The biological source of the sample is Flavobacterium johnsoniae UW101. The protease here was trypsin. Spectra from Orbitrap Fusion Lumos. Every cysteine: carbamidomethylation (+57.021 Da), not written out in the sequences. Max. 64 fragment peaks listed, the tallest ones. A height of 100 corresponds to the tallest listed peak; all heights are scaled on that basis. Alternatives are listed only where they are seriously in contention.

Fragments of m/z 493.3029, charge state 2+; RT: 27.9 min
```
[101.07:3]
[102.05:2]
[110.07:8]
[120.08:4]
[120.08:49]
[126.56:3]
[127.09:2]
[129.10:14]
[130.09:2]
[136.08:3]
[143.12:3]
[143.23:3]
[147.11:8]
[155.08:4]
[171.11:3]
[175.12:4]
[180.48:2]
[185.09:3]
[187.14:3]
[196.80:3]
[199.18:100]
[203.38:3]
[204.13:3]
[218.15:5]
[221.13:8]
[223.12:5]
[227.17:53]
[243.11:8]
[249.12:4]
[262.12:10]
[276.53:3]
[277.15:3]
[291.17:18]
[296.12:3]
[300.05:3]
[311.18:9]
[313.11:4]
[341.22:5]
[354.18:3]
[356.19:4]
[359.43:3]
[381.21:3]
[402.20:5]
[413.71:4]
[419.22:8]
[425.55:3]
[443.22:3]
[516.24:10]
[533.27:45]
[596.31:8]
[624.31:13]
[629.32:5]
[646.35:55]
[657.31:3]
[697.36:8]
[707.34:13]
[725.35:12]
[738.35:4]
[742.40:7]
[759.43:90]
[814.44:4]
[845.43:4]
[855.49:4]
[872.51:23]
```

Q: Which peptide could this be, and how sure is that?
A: ILIINQSGK, 99%

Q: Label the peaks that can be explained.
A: 101.07 [Imm-Q] | 129.10 [y1-H2O+] | 130.09 [y1-NH3+] | 147.11 [y1+] | 199.18 [a2+] | 204.13 [y2+] | 227.17 [b2+] | 243.11 [internal NQ] | 291.17 [y3+] | 341.22 [internal IIN] | 356.19 [internal INQ] | 402.20 [y4-NH3+] | 419.22 [y4+] | 443.22 [internal INQS] | 516.24 [y5-NH3+] | 533.27 [y5+] | 629.32 [y6-NH3+] | 646.35 [y6+] | 742.40 [y7-NH3+] | 759.43 [y7+] | 855.49 [y8-NH3+] | 872.51 [y8+]

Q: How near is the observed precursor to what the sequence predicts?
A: Taking 493.3057 as the calculated m/z, the error equals -5.6 ppm.

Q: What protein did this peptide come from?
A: DNA topoisomerase (ATP-hydrolyzing) (Fjoh_2475, A5FH14), residues 737 to 745.

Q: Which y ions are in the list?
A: y1, y2, y3, y4, y5, y6, y7 and y8.

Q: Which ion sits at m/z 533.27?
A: The annotation at m/z 533.27 is y5+, which stands for the last 5 residues (NQSGK), charge 1+.